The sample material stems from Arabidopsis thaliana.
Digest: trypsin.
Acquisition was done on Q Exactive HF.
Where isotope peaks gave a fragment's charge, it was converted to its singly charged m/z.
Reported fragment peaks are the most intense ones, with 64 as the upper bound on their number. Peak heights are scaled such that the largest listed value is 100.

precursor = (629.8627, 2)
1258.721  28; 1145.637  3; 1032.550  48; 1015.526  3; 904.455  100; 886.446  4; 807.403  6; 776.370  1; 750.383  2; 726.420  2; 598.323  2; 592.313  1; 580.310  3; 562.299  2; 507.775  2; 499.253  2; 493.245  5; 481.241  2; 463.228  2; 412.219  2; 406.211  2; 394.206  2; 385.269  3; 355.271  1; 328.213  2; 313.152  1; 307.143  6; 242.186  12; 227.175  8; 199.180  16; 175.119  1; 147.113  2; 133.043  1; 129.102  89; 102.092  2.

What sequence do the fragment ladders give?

Precursor m/z 629.8627, charge 2+, neutral mass 1257.711 Da.

For the y series, read from the C-terminus and start from water plus a proton (19.018):
y1 147.113: +128.095 = K
y2 307.143: +160.030 = C(+57.02)
y3 406.211: +99.068 = V
y4 493.245: +87.034 = S
y5 592.313: +99.068 = V
y7 750.383: +158.070 = a gap consistent with A + S, or G + T
y8 807.403: +57.020 = G
y9 904.455: +97.052 = P
y10 1032.550: +128.095 = K
y11 1145.637: +113.087 = L/I
End of the y ladder to MH+: 113.08 = L/I

From the N-terminus, the b series, with one proton (1.007) as its origin:
b2 227.175: +226.168 = tentatively L/I + L/I
b3 355.271: +128.096 = K

These steps get as far as LLKPG{158.070}VSVC(cam)K, leaving the gaps open. I and L are not distinguished.

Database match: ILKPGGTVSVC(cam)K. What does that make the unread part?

- GT: calculated 158.069, observed 158.070
Its calculated mass is 1257.711 Da, and the precursor gives 1257.711.

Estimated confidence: high
Interpreted peaks:
- y9, 904.455
- y1-H2O, 129.102
- y10, 1032.550
- precursor, 1258.721
- a2, 199.180
- int LK, 242.186
- b2, 227.175
- y2, 307.143
- y8, 807.403
- y4, 493.245
- y9-H2O, 886.446
- y11, 1145.637
- y10-NH3, 1015.526
- y1, 147.113
- int PGGTVS, 499.253
- int PGGTV, 412.219
- y3, 406.211
- y10-H2O++, 507.775
- y7, 750.383
- y5, 592.313
- b3, 355.271
- int PGGT, 313.152
- immonium C(cam), 133.043